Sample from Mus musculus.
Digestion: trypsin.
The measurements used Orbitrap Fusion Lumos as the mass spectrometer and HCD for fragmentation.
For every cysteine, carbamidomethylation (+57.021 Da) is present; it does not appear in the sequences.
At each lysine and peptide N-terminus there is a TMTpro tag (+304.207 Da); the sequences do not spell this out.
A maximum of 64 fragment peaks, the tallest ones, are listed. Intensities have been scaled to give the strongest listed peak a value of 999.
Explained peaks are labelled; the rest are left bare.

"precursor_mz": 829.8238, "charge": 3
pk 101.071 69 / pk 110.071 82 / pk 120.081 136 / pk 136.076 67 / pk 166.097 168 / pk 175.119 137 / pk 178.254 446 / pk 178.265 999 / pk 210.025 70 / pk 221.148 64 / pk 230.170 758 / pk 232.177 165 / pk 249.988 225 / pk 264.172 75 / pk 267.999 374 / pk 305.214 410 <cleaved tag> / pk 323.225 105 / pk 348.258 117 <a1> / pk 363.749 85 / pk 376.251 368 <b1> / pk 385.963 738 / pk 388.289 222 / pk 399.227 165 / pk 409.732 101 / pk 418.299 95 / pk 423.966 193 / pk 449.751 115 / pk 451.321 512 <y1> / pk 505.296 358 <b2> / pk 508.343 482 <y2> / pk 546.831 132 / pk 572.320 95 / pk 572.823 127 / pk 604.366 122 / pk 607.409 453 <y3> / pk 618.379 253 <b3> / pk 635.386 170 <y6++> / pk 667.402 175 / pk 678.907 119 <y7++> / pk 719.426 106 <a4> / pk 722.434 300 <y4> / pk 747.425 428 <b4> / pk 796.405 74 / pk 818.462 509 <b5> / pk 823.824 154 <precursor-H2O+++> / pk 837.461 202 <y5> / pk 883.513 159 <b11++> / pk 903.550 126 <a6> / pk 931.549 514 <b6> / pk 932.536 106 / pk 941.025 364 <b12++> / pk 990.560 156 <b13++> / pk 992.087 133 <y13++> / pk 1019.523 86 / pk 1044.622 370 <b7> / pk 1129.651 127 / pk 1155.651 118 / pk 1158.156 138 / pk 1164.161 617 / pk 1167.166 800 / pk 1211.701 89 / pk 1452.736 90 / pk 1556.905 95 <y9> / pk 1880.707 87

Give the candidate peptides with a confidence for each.
AELEALLSSKDDVGK [secure]